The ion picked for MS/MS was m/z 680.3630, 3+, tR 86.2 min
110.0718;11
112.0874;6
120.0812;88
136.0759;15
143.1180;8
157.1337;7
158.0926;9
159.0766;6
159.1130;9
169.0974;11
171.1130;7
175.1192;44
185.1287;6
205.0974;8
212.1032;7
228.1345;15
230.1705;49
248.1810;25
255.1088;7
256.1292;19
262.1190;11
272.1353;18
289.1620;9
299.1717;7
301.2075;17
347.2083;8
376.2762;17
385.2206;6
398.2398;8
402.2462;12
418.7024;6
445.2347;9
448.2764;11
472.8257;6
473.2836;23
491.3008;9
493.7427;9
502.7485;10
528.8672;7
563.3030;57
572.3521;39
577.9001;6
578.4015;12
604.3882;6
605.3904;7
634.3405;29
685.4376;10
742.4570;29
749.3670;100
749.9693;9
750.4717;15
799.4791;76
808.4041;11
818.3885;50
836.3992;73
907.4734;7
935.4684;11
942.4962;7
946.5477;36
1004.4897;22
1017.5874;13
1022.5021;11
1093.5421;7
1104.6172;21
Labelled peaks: 175.1192 = y1 | 289.1620 = y2 | 402.2462 = y3 | 473.2836 = y4 | 572.3521 = y5 | 685.4376 = y6 | 742.4570 = y7 | 799.4791 = y8 | 946.5477 = y9 | 1017.5874 = y10 | 1104.6172 = y11 | 301.2075 = b1 | 448.2764 = b2 | 563.3030 = b3 | 634.3405 = b4 | 749.3670 = b5 | 836.3992 = b6 | 935.4684 = b7 | 1022.5021 = b8 | 1093.5421 = b9 | 158.0926 = y1-NH3 | 272.1353 = y2-NH3 | 385.2206 = y3-NH3 | 818.3885 = b6-H2O | 1004.4897 = b8-H2O | 808.4041 = a6 | 907.4734 = a7 | 143.1180 = int GI-CO | 157.1337 = int AL-CO | 159.0766 = int SA | 171.1130 = int GI | 185.1287 = int AL | 205.0974 = int FG | 228.1345 = int LN | 262.1190 = int FGG | 299.1717 = int ALN | 398.2398 = int VALN | 112.0874 = imm(R-NH3) | 120.0812 = imm(F) | 230.1705 = intact tag
Peptide: (+229.16)-AFDADSVSAFGGIVALNR
Reliability: 0.99
Modified residues: a TMT 6/10/11-plex tag on the N-terminus
Monoisotopic mass: 2038.0686 Da
Precursor error: -0.7 ppm
Backbone bonds with an ion: 17 of 17
Stretches of unproven order: none

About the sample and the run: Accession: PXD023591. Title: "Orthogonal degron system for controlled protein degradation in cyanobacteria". Organism of origin: Synechococcus elongatus PCC 7942 = FACHB-805. Conditions of this sample: strain: PCC 7942; method: TMT labelling, nanoLC-MS/MS Q Exactive HF-X, HCD DDA; mixed conditions: uninduced, 2 h induced, 4 h induced degron system (3 replicates each). Digestion protease: trypsin.